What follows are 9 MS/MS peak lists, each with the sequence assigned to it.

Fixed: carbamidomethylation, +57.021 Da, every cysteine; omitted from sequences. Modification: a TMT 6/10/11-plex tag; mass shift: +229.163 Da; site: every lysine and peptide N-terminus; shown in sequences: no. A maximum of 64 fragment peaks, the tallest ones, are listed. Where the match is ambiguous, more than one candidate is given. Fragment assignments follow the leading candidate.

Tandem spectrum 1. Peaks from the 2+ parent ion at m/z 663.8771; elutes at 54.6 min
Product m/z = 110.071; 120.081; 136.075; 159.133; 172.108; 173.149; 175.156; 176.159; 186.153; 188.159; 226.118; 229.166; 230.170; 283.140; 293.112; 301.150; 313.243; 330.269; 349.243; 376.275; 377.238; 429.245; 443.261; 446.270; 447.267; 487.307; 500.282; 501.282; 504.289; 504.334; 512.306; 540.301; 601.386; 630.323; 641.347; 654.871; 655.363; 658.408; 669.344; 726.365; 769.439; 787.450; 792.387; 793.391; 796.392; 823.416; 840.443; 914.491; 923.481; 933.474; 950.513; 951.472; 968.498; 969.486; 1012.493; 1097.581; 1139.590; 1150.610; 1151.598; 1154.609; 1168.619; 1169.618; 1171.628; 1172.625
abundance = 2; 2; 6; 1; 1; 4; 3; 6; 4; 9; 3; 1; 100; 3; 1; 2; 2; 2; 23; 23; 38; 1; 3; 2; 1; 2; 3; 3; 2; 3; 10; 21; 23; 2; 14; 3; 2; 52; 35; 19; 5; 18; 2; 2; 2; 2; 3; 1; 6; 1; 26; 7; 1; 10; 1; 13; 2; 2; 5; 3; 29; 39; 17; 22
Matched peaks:
intact tag	230.170
y4	658.408
b1	377.238
b3	669.344
y6	950.513
y3	601.386
a1	349.243
y1	376.275
b2	540.301
b4	726.365
y5	787.450
a3	641.347
a2	512.306
b6	951.472
a6	923.481
imm. Y	136.075
y5-H2O	769.439
y2	504.334
internal-PQ	226.118
p-H2O++	654.871
internal-GPQ	283.140
y2-NH3	487.307
p-NH3++	655.363
imm. F	120.081
b5	823.416
b6-H2O	933.474
internal-YE	293.112
Match: FYEGPQK
Posterior probability: 99%
Competing matches: none found

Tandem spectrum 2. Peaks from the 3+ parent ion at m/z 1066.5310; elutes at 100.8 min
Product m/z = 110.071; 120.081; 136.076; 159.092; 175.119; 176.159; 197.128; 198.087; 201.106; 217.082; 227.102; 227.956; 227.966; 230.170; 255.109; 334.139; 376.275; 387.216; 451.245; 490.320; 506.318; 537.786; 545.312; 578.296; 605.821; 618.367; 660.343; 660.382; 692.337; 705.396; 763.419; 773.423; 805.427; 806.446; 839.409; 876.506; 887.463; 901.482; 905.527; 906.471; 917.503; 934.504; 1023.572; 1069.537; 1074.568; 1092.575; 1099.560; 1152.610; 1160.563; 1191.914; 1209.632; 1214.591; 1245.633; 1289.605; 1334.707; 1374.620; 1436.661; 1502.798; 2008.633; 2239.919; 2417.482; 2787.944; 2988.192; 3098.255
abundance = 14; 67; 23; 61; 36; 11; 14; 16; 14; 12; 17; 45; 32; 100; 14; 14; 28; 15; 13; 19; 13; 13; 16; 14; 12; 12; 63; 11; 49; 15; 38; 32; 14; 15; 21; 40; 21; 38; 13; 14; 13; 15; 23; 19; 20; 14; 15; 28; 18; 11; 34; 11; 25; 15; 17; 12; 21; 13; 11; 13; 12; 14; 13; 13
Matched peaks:
intact tag	230.170
imm. F	120.081
b5	876.506
b4	763.419
b8	1209.632
b7	1152.610
y1	376.275
imm. Y	136.076
b6	1023.572
y7	1069.537
y2	490.320
y6	906.471
internal-FEG	334.139
y5	805.427
b2	506.318
y8-H2O	1214.591
Match: LYQELFEGPMLEASGAYYTDEANK
Posterior probability: 90%
Competing matches: none found

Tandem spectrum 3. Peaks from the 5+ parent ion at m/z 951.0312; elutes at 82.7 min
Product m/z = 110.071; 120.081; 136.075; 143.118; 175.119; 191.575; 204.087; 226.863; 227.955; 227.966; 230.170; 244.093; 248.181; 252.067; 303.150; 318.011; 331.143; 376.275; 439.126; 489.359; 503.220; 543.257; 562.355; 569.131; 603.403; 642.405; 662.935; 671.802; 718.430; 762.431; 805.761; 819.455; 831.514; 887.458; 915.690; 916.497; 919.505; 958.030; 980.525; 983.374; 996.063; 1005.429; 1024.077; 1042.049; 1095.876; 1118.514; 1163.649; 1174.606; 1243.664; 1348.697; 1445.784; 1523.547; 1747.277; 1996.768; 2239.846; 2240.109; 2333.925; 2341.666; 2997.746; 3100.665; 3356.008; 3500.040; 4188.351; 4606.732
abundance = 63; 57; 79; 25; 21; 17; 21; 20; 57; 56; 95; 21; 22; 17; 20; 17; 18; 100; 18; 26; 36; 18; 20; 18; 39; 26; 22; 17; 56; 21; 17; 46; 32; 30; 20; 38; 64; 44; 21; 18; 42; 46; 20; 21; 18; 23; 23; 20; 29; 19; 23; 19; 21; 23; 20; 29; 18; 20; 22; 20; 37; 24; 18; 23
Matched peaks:
y1	376.275
intact tag	230.170
imm. H	110.071
imm. F	120.081
y4	718.430
b6	1005.429
b22+++	958.030
y3	603.403
b6++	503.220
y5	831.514
y2	489.359
b7	1118.514
b9++	671.802
Match: TCHFDDIHSSCDGPQDHDDNCELM(ox)LLNEATFLDNLK
Posterior probability: 90%
Competing matches: none found

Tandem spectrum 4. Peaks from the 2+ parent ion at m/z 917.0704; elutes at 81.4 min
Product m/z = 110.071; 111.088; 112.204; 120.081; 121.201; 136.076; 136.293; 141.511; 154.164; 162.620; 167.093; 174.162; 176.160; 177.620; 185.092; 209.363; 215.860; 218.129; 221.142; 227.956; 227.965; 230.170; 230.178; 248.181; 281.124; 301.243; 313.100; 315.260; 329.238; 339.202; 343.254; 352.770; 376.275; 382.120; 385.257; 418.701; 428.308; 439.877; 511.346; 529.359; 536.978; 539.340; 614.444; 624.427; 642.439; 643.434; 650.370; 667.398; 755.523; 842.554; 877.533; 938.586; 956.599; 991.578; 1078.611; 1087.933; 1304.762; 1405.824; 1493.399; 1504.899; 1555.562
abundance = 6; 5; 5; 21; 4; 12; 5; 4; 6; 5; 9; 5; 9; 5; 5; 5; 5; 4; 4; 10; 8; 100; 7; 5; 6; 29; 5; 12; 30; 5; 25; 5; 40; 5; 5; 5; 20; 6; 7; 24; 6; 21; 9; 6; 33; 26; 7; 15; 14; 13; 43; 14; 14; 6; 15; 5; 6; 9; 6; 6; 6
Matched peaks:
intact tag	230.170
y5	877.533
y1	376.275
b4	642.439
b1	329.238
a1	301.243
b3	529.359
y2	539.340
b2	428.308
y7	1078.611
y3	667.398
b5	755.523
b7-H2O	938.586
b7	956.599
b6	842.554
imm. Y	136.076
y10	1405.824
a4	614.444
y3-NH3	650.370
b3-H2O	511.346
b4-H2O	624.427
y11	1504.899
y6	991.578
internal-PLQ	339.202
Match: VVTIISNPLQYK
Posterior probability: 99%
Competing matches: none found

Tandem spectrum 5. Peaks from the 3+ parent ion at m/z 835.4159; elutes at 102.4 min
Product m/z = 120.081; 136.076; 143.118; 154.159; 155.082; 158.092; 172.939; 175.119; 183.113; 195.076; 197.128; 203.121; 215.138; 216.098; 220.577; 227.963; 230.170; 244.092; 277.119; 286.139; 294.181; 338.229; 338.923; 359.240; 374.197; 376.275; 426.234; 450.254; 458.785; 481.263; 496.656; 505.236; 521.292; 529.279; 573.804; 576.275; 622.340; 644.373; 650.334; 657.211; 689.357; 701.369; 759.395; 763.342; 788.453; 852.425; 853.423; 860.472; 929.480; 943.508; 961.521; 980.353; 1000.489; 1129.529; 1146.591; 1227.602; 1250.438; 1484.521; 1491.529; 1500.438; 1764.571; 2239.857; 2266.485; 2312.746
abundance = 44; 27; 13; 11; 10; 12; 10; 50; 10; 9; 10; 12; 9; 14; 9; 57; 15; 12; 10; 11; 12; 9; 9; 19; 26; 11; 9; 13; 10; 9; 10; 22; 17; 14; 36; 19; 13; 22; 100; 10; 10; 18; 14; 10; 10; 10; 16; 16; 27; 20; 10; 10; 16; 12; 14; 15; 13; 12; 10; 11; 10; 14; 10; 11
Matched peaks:
b4	650.334
y1	175.119
imm. F	120.081
imm. Y	136.076
y4	505.236
b7-H2O	943.508
y5	576.275
b3	521.292
b6	860.472
y10	1227.602
intact tag	230.170
b9	1146.591
a4	622.340
b2	450.254
y1-NH3	158.092
y6	689.357
b7	961.521
y7	852.425
internal-PLTN	426.234
Match: GYAEPLTNAMVEFYLASQDR
Posterior probability: 99%
Competing matches: none found

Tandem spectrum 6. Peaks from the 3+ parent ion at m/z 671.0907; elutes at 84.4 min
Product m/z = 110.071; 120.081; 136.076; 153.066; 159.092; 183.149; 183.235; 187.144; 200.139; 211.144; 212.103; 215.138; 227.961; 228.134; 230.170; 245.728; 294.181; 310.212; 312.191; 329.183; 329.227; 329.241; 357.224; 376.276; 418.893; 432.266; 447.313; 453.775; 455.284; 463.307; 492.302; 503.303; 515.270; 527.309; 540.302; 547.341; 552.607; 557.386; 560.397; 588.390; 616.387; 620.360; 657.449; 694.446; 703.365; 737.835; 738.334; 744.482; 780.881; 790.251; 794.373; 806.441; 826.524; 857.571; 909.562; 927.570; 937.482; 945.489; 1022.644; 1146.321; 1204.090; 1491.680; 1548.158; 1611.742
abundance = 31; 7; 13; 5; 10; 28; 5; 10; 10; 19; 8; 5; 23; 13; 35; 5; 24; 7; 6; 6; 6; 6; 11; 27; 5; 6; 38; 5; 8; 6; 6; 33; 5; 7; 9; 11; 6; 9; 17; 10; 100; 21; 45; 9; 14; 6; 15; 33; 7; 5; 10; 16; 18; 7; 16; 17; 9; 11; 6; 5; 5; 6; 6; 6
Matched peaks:
b4	616.387
y4	657.449
y2	447.313
intact tag	230.170
b3	503.303
y5	744.482
internal-LP-CO	183.149
y1	376.276
internal-PLT-H2O	294.181
internal-LP	211.144
b6	826.524
y3	560.397
b7	927.570
b7-H2O	909.562
internal-LN	228.134
internal-LT-CO	187.144
a4	588.390
internal-LN-CO	200.139
y6	857.571
y4++	329.227
b2	432.266
internal-PLT	312.191
internal-TLN	329.183
b8-H2O	1022.644
internal-LT	215.138
Match: TTALPLTLNISPLAK
Posterior probability: 99%
Competing matches: none found

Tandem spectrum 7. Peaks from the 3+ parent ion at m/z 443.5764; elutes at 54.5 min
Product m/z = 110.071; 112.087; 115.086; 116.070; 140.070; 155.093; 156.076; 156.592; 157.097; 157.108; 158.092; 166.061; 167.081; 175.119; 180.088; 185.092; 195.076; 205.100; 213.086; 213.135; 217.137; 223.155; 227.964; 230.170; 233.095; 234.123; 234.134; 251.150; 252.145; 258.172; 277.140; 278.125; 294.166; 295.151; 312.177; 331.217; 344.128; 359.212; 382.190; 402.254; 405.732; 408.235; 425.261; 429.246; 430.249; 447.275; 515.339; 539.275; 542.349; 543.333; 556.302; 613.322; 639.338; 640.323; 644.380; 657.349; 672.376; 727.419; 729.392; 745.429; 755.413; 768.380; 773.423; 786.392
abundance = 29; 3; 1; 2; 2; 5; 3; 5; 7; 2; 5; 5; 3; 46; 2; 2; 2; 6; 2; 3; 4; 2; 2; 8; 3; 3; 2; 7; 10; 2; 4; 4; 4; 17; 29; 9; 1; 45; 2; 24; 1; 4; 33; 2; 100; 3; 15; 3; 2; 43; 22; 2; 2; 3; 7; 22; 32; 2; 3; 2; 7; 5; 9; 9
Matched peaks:
b2	430.249
y1	175.119
b1	359.212
b3	543.333
y3	425.261
b4	672.376
imm. H	110.071
y2	312.177
a2	402.254
y4	556.302
y5	657.349
y2-NH3	295.151
a3	515.339
b5	773.423
a1	331.217
y6	786.392
intact tag	230.170
a4	644.380
internal-IH	251.150
b5-H2O	755.413
internal-TM-CO	205.100
y6-H2O	768.380
y1-NH3	158.092
y2++	156.592
y3-NH3	408.235
y2-H2O	294.166
imm. R-NH3	112.087
internal-TM	233.095
y3++	213.135
y5-NH3	640.323
y4-NH3	539.275
y1-H2O	157.108
y5-H2O	639.338
internal-IH-CO	223.155
a5	745.429
internal-MIH	382.190
Match: EAIETMIHR
Posterior probability: 99%
Competing matches: none found

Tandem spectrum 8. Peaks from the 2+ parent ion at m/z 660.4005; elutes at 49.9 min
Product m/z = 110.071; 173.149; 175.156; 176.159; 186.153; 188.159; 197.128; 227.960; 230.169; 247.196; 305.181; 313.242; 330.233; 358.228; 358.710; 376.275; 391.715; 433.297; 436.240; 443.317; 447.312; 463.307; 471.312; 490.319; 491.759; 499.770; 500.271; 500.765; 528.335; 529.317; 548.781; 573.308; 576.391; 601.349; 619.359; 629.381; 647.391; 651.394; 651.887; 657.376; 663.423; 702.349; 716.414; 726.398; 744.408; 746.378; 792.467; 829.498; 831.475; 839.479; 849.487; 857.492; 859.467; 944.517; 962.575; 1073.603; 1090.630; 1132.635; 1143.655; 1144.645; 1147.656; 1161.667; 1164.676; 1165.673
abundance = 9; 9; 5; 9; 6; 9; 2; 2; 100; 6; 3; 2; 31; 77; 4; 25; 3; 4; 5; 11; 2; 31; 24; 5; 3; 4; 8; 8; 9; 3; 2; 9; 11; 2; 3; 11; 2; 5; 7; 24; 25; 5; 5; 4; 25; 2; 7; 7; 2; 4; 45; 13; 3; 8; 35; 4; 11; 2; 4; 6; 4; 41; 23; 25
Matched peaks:
intact tag	230.169
b1	358.228
y6	849.487
y7	962.575
a1	330.233
y2	463.307
y4	663.423
y1	376.275
b5	744.408
b4	657.376
b2	471.312
b6	857.492
y3	576.391
a2	443.317
a4	629.381
b3	528.335
b7	944.517
p-NH3++	651.887
y5	792.467
a6	829.498
a5	716.414
p-H2O++	651.394
b6-H2O	839.479
b5-H2O	726.398
y6-H2O	831.475
Match: QIGESISK
Posterior probability: 99%
Competing matches: none found

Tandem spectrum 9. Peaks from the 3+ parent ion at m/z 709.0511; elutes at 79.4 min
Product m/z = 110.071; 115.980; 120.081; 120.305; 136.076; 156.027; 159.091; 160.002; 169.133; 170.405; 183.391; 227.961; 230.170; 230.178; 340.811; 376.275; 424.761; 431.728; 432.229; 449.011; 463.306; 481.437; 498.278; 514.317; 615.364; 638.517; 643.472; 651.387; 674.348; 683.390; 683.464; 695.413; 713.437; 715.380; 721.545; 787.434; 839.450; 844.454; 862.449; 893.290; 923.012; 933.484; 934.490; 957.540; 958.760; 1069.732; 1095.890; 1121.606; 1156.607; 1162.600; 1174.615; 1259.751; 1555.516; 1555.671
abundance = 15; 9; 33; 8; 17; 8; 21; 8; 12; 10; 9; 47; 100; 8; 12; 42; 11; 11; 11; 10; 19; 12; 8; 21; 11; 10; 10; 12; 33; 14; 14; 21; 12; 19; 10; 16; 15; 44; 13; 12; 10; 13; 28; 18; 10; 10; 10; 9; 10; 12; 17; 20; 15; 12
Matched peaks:
intact tag	230.170
b6	844.454
y1	376.275
b4	674.348
b3	514.317
y2	463.306
b7	957.540
b5	787.434
y6	839.450
y4	651.387
Match: QGVCIGLSEIMGSTSK
Posterior probability: 99%
Competing matches: none found

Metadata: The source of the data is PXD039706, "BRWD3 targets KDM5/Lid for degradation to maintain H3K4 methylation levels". The sample was prepared from Drosophila melanogaster. Recorded for this sample: material: embryos; time: 18-24 h after egg laying; extract: anti-HA immunoprecipitation; mixed conditions: BRWD3-HA IP and Oregon-R control IP, 3 replicates each. Proteolysis: trypsin. Data were collected with HCD fragmentation on Orbitrap Fusion.